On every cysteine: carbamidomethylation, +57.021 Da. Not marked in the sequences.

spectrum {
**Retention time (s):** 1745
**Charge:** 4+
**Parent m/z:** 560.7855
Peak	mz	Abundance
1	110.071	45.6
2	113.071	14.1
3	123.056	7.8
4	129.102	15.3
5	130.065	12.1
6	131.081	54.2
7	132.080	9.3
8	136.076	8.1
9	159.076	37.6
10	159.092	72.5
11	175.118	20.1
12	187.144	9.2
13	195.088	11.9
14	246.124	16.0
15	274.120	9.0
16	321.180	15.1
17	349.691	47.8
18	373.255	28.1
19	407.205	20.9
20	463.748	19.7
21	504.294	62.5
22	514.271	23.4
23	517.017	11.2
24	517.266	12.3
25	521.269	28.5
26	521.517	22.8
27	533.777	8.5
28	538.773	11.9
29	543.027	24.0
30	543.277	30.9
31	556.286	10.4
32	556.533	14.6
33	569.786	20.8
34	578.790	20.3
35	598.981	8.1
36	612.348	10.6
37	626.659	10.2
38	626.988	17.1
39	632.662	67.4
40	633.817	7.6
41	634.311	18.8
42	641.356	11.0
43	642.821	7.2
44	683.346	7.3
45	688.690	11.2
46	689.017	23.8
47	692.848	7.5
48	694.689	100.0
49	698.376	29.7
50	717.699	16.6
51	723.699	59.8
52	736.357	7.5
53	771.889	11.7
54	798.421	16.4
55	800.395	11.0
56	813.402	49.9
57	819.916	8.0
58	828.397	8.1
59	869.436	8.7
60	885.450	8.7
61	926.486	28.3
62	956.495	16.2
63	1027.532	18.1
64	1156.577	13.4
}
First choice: ASWTRPEKQETLDGHMVVR
Estimated probability: 99%
Modifications: none; Molecular formula: C96H154N30O30S; Calculated mass: 2239.1168 Da; Mass error: -1.7 ppm; Intensity explained: 81%; Bonds covered: 16 of 18; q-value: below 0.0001; Order taken from the database: P6-E7
Peak labels: 175.118 is y1 +R, 373.255 is y3 +VV, 504.294 is y4 +M, 641.356 is y5 +H, 321.180 is y5 2+, 698.376 is y6 +G, 349.691 is y6 2+, 813.402 is y7 +D, 407.205 is y7 2+, 926.486 is y8 +L, 463.748 is y8 2+, 1027.532 is y9 +T, 514.271 is y9 2+, 1156.577 is y10 +E, 578.790 is y10 2+, 642.821 is y11 2+ +Q, 819.916 is y14 2+ +PEK, 598.981 is y15 3+ +R, 632.662 is y16 3+ +T, 694.689 is y17 3+ +W, 521.269 is y17 4+, 723.699 is y18 3+ +S, 543.027 is y18 4+, 159.076 is b2 +AS, 828.397 is b7, 956.495 is b8 +K, 800.395 is b14 2+, 569.786 is y10-H2O 2+, 633.817 is y11-H2O 2+, 634.311 is y11-NH3 2+, 533.777 is b9-H2O 2+, 131.081 is a2, 556.286 is prec-H2O 4+, 556.533 is prec-NH3 4+, 195.088 is int GH, 246.124 is int SW-CO, 274.120 is int SW, 110.071 is Imm-H, 159.092 is Imm-W, 521.517 is y17 4+ isotope, 543.277 is y18 4+ isotope

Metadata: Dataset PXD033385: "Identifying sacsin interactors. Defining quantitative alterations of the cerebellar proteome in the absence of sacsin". Species listed for the study: Homo sapiens and Mus musculus. Conditions of this sample: strain: C57BL/6; material: cerebellum; genotype: wild type; extract: whole tissue lysate (8 M urea); method: Orbitrap Exploris 480. Protease used: trypsin. The fragmentation method was HCD.